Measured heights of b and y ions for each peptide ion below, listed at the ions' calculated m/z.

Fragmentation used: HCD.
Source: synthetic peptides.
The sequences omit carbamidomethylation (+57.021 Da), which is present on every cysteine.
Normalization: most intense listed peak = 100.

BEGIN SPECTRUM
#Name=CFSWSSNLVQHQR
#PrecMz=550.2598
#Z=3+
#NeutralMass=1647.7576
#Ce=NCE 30
Ion m/z,Height,Ion
175.119,37.0,y(1)
303.178,35.5,y(2)
308.106,41.0,b(2)
334.185,9.3,y(5)++
395.138,33.8,b(3)
440.236,54.4,y(3)
491.265,12.5,y(8)++
534.781,72.1,y(9)++
568.295,100.0,y(4)
627.821,36.1,y(10)++
667.363,67.3,y(5)
671.337,95.5,y(11)++
780.448,22.1,y(6)
981.522,13.1,y(8)
1068.554,48.8,y(9)
END SPECTRUM

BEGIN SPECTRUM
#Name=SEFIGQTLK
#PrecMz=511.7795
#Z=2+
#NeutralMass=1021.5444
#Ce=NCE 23
Ion m/z,Height,Ion
147.113,3.4,y(1)
217.082,78.3,b(2)
260.197,1.7,y(2)
330.208,0.7,y(6)++
361.245,3.9,y(3)
364.150,44.3,b(3)
403.742,31.6,y(7)++
468.263,1.6,y(8)++
477.234,9.7,b(4)
489.303,3.2,y(4)
534.256,1.0,b(5)
546.325,76.9,y(5)
659.409,46.9,y(6)
662.314,0.7,b(6)
763.362,0.7,b(7)
806.477,100.0,y(7)
876.446,0.7,b(8)
935.520,0.6,y(8)
END SPECTRUM

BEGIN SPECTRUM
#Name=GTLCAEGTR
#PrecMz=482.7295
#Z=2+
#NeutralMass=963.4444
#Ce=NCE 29
Ion m/z,Height,Ion
159.076,13.5,b(2)
175.119,16.7,y(1)
272.160,2.6,b(3)
333.188,21.8,y(3)
347.153,18.3,y(6)++
403.695,10.6,y(7)++
462.231,32.2,y(4)
533.268,72.9,y(5)
693.298,100.0,y(6)
806.383,23.5,y(7)
END SPECTRUM

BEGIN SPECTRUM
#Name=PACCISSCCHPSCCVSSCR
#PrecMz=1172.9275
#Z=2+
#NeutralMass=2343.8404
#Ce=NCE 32
Ion m/z,Height,Ion
329.128,10.9,b(3)
489.158,13.5,b(4)
509.214,11.6,y(4)
768.313,7.0,y(6)
1015.375,12.9,y(8)
1088.883,9.6,y(17)++
1096.368,11.4,b(9)
1112.428,100.0,y(9)
1124.401,11.3,y(18)++
1233.427,20.9,b(10)
1249.487,18.3,y(10)
1569.548,11.6,y(12)
1656.580,12.0,y(13)
1743.612,18.4,y(14)
1856.697,6.9,y(15)
END SPECTRUM

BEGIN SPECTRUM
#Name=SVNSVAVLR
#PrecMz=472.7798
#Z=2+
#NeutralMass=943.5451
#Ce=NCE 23
Ion m/z,Height,Ion
175.119,1.9,y(1)
187.108,36.5,b(2)
288.203,4.5,y(2)
301.151,11.2,b(3)
322.708,0.5,y(6)++
379.730,12.0,y(7)++
387.271,7.1,y(3)
388.183,5.9,b(4)
429.264,1.6,y(8)++
458.309,48.6,y(4)
487.251,3.0,b(5)
557.377,18.3,y(5)
558.288,1.2,b(6)
644.409,24.6,y(6)
657.357,0.9,b(7)
758.452,100.0,y(7)
770.441,0.3,b(8)
END SPECTRUM

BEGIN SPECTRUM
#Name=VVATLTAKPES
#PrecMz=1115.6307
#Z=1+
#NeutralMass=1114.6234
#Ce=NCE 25
Ion m/z,Height,Ion
199.144,5.6,b(2)
270.181,9.5,b(3)
332.145,16.1,y(3)
371.229,35.6,b(4)
460.240,81.4,y(4)
484.313,51.6,b(5)
531.277,30.9,y(5)
585.361,59.2,b(6)
632.325,28.2,y(6)
656.398,100.0,b(7)
745.409,9.4,y(7)
784.493,94.4,b(8)
846.457,9.2,y(8)
881.545,12.2,b(9)
917.494,9.8,y(9)
END SPECTRUM

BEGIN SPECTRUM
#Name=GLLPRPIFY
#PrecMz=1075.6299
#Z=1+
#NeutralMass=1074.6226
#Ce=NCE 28
Ion m/z,Height,Ion
284.197,7.5,b(3)
329.150,10.2,y(2)
537.351,100.0,b(5)
539.286,42.5,y(4)
747.488,5.9,b(7)
792.440,47.4,y(6)
894.556,45.2,b(8)
END SPECTRUM

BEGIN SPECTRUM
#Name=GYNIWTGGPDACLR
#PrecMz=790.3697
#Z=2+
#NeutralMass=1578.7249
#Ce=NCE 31
Ion m/z,Height,Ion
175.119,6.2,y(1)
221.092,18.4,b(2)
288.203,2.5,y(2)
335.135,62.5,b(3)
448.219,19.3,b(4)
519.271,23.6,y(4)
566.764,0.7,y(10)++
634.298,9.7,y(5)
634.298,9.7,b(5)
731.350,15.0,y(6)
735.346,4.8,b(6)
788.372,20.7,y(7)
845.393,67.5,y(8)
849.389,0.7,b(8)
946.441,95.7,y(9)
946.442,95.7,b(9)
1132.506,100.0,b(11)
1132.520,100.0,y(10)
1245.604,9.4,y(11)
1359.647,1.8,y(12)
END SPECTRUM

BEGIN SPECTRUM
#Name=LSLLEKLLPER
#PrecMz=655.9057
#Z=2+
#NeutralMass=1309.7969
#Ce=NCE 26
Ion m/z,Height,Ion
175.119,28.6,y(1)
201.123,15.8,b(2)
314.207,30.5,b(3)
378.242,5.7,y(6)++
401.214,100.0,y(3)
427.292,21.5,b(4)
442.764,3.4,y(7)++
499.306,38.5,y(8)++
514.298,79.6,y(4)
555.848,77.0,y(9)++
556.334,53.8,b(5)
599.364,54.8,y(10)++
627.382,98.9,y(5)
684.429,20.7,b(6)
755.477,75.2,y(6)
797.513,54.2,b(7)
884.520,84.8,y(7)
910.597,60.8,b(8)
997.604,33.5,y(8)
1007.650,2.2,b(9)
1110.688,9.4,y(9)
1136.693,10.9,b(10)
1197.720,2.8,y(10)
END SPECTRUM

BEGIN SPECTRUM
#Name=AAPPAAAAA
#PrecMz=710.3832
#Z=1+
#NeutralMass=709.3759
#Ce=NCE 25
Ion m/z,Height,Ion
240.134,1.2,b(3)
337.187,4.7,b(4)
408.224,6.8,b(5)
471.256,2.6,y(6)
479.261,16.0,b(6)
550.298,20.5,b(7)
568.309,100.0,y(7)
621.336,23.8,b(8)
639.346,0.4,y(8)
END SPECTRUM

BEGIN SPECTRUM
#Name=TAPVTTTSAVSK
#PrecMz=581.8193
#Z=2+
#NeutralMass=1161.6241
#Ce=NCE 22
Ion m/z,Height,Ion
147.113,0.1,y(1)
173.092,3.9,b(2)
234.145,0.6,y(2)
270.145,0.7,b(3)
333.213,0.1,y(3)
369.213,0.8,b(4)
397.716,0.1,y(8)++
404.250,0.2,y(4)
470.261,0.4,b(5)
491.282,0.4,y(5)
495.777,100.0,y(10)++
531.295,1.0,y(11)++
571.309,0.2,b(6)
592.330,0.7,y(6)
672.356,0.1,b(7)
693.378,1.5,y(7)
794.425,4.6,y(8)
893.494,1.0,y(9)
929.494,0.2,b(10)
990.547,6.3,y(10)
1016.526,0.1,b(11)
END SPECTRUM

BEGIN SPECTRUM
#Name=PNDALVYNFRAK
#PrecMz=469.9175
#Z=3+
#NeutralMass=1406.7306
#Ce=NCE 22
Ion m/z,Height,Ion
147.113,3.4,y(1)
212.103,15.3,b(2)
218.150,2.1,y(2)
261.163,2.2,y(4)++
318.185,7.3,y(5)++
327.130,12.5,b(3)
374.251,3.8,y(3)
398.167,15.1,b(4)
399.716,37.6,y(6)++
449.251,14.0,y(7)++
505.793,11.1,y(8)++
511.251,50.0,b(5)
521.319,15.7,y(4)
541.311,17.0,y(9)++
595.801,3.3,b(10)++
598.825,59.9,y(10)++
610.320,39.4,b(6)
631.320,6.8,b(11)++
635.362,40.4,y(5)
655.846,100.0,y(11)++
773.383,4.2,b(7)
798.426,38.1,y(6)
887.426,1.0,b(8)
897.494,6.5,y(7)
1010.578,1.2,y(8)
END SPECTRUM

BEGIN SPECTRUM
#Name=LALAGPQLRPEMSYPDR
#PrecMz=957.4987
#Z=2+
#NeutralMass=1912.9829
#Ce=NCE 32
Ion m/z,Height,Ion
175.119,100.0,y(1)
185.128,23.8,b(2)
290.146,2.7,y(2)
298.213,15.1,b(3)
369.250,3.2,b(4)
387.199,18.9,y(3)
550.262,5.0,y(4)
637.294,6.8,y(5)
651.382,5.7,b(7)
744.867,5.8,y(12)++
768.334,25.9,y(6)
773.378,13.3,y(13)++
808.896,6.3,y(14)++
865.438,5.2,y(15)++
920.568,17.0,b(9)
994.430,56.7,y(8)
1146.663,14.6,b(11)
1277.703,4.1,b(12)
1364.735,7.3,b(13)
1527.799,18.1,b(14)
1739.879,53.7,b(16)
END SPECTRUM